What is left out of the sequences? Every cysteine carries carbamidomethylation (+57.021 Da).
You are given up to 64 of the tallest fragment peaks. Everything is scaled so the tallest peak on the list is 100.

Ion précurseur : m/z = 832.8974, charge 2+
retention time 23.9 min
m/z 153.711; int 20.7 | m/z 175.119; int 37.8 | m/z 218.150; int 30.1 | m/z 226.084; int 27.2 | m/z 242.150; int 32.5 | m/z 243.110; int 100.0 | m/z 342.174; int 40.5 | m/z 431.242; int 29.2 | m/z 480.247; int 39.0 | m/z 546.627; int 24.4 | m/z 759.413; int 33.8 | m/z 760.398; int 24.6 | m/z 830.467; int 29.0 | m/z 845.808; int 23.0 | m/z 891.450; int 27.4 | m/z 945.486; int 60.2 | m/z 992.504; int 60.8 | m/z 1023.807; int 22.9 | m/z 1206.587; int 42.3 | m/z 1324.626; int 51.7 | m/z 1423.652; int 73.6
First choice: LQGCNFDAQSIAGQR
Est. probability: 90%
Modifications: only the fixed ones; Molecular formula: C68H109N23O24S; Mass error: +4.0 ppm; Explained intensity: 37%; Stretches of unproven order: L1-Q2, G3-C4, N5-F6, D7-A8, Q9-I11, A12-Q14
Peak labels: 175.119: y(1), 431.242: y(4), 759.413: y(7), 945.486: y(9), 1206.587: y(11), 1423.652: y(13), 242.150: b(2)

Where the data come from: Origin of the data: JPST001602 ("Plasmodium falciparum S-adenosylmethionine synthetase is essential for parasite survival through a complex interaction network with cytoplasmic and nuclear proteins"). Sample conditions: organism: Plasmodium falciparum; strain: NF54; extract: streptavidin pull-down of biotinylated proteins; method: nanoLC-MS/MS Orbitrap Exploris 480 DDA positive mode. The peptides come from proteins digested with trypsin. Ions fragmented via HCD.